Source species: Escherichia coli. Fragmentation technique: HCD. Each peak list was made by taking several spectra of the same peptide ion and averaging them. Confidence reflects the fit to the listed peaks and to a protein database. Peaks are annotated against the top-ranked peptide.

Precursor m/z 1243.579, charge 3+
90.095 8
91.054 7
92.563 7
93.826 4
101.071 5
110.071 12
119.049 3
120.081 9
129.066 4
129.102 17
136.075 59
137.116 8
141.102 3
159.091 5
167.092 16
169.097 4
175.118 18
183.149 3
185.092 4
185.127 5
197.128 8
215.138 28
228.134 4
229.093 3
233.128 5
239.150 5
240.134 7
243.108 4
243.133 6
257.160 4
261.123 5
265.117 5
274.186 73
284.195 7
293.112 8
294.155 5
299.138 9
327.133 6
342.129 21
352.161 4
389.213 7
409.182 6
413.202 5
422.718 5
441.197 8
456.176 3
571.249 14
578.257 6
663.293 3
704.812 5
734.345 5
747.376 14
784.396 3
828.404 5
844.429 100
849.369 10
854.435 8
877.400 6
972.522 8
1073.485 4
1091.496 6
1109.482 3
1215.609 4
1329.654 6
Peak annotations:
- 175.118: y1 +R
- 274.186: y2 +V
- 389.213: y3 +D
- 747.376: y6 +PFN
- 844.429: y7 +P
- 422.718: y7++
- 972.522: y8 +K
- 1215.609: y10 +N(+0.98)Q
- 1329.654: y11 +N
- 243.133: b2 +EI
- 257.160: y2-NH3
- 215.138: a2
- 228.134: internal IN
- 233.128: internal PY-CO
- 261.123: internal PY
- 265.117: internal TY
- 293.112: internal YE
- 299.138: internal YY-CO
- 327.133: internal YY
- 342.129: internal PDE
- 352.161: internal HVD
- 441.197: internal PDEV
- 456.176: internal YYE
- 571.249: internal PPFND
- 578.257: internal PDEVH
- 101.071: imm(Q)
- 110.071: imm(H)
- 120.081: imm(F)
- 136.075: imm(Y)
Hits: {"EIPDEVHVDPYLC(+57.02)TYYYEINN(+0.98)QKPPFNDVR": "fairly high"}
Modifications: carbamidomethylation on C13 and deamidation on N21
Monoisotopic mass: 3727.7141 Da
Explained intensity: 69%
Cleavages seen: 9 of 29
Protein match: Periplasmic oligopeptide-binding protein OppA (oppA, P23843)
Location: 285-314
Order taken from the database: E1-I2, P3-I19, N21-Q22, P25-N27